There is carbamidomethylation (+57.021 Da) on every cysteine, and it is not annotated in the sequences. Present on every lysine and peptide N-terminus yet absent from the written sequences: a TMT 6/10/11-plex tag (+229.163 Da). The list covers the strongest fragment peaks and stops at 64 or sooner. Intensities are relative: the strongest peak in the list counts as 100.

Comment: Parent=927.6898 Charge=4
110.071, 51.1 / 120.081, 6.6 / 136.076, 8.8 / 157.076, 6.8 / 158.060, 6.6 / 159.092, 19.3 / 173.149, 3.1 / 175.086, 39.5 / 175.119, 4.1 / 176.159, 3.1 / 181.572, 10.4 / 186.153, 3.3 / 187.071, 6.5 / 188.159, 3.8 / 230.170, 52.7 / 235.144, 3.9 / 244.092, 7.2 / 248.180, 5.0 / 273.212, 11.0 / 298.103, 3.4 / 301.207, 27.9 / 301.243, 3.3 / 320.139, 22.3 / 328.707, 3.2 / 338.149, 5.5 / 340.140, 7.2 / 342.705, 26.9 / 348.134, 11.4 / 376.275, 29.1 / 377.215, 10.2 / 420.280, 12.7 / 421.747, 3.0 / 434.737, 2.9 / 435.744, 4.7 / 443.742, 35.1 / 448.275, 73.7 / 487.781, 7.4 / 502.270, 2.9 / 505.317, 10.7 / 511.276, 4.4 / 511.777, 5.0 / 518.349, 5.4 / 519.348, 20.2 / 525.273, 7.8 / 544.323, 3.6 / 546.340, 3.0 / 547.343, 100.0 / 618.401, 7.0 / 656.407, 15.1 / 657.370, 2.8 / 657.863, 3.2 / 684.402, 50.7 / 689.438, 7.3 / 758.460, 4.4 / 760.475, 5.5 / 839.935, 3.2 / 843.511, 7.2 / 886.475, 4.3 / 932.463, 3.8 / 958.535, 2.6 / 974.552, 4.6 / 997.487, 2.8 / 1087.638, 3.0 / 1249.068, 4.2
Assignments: y1 at 376.275 | y2 at 505.317 | y3 at 618.401 | y4 at 689.438 | y5 at 760.475 | y7(2+) at 511.777 | b1 at 301.207 | b2 at 448.275 | b3 at 547.343 | b4 at 684.402 | b4(2+) at 342.705 | b5(2+) at 435.744 | y6-CH4SO at 843.511 | y7-CH4SO at 958.535 | a1 at 273.212 | a2 at 420.280 | a3 at 519.348 | a4 at 656.407 | internal GE at 187.071 | internal GEG at 244.092 | immonium H at 110.071 | immonium F at 120.081 | immonium Y at 136.076 | immonium W at 159.092 | cleaved tag at 230.170
ID: AFVHWYVGEGM(+15.99)EEGEFSEAREDM(+15.99)AALEK (uncertain) / AFVHW(+15.99)YVGEGMEEGEFSEAREDM(+15.99)AALEK (outside chance) / AFVHW(+15.99)YVGEGM(+15.99)EEGEFSEAREDMAALEK (outside chance)
Neutral mass: 3706.730 Da

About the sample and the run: Organism of origin: Mus musculus. Experimental condition: strain: C57BL/6J background; material: hippocampus; time: postnatal day 20; extract: total proteome (phospho-enrichment flow-through), high-pH reversed-phase fraction; tmt mix: 5 control and 5 Ndr1/2 double knockout hippocampi; fraction: high-pH fraction 4. The sample was digested using trypsin. How were the spectra acquired? On Orbitrap Eclipse, using HCD.